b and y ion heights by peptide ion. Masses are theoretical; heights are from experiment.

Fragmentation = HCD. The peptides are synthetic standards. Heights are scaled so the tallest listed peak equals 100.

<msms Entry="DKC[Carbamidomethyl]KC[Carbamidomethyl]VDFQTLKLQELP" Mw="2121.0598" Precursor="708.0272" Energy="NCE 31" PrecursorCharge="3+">
<m_z>116.0706 229.1547 404.1598 453.6940 591.2575 698.3234 791.3539 818.9129 882.9422 906.3808 947.4635 1004.0056 1004.0237 1395.6395</m_z>
<intensity>100 10 7 11 5 7 8 8 12 9 28 21 21 5</intensity>
<assignment>"y1" "y2" "b3" "b7++" "b9++" "b11++" "b6" "b13++" "b14++" "b7" "b15++" "b16++" "y16++" "b11"</assignment>
</msms>

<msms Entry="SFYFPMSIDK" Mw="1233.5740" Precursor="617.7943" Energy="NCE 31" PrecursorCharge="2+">
<m_z>147.1128 235.1077 262.1397 345.6782 375.2238 398.1711 419.2124 462.2558 545.2394 593.2963 690.3491 837.4175 1000.4808 1147.5492</m_z>
<intensity>2 46 6 10 5 21 1 14 3 5 100 36 33 1</intensity>
<assignment>"y1" "b2" "y2" "y6++" "y3" "b3" "y7++" "y4" "b4" "y5" "y6" "y7" "y8" "y9"</assignment>
</msms>

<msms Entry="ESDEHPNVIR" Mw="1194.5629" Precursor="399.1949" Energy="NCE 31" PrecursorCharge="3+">
<m_z>175.1190 194.1394 217.0819 288.2030 299.6872 332.1089 368.2166 387.2714 405.1566 432.7379 490.2514 501.3144 533.7675 598.3671 735.4260</m_z>
<intensity>15 1 2 12 12 1 15 9 1 5 14 14 6 100 4</intensity>
<assignment>"y1" "y3++" "b2" "y2" "y5++" "b3" "y6++" "y3" "b7++" "y7++" "y8++" "y4" "y9++" "y5" "y6"</assignment>
</msms>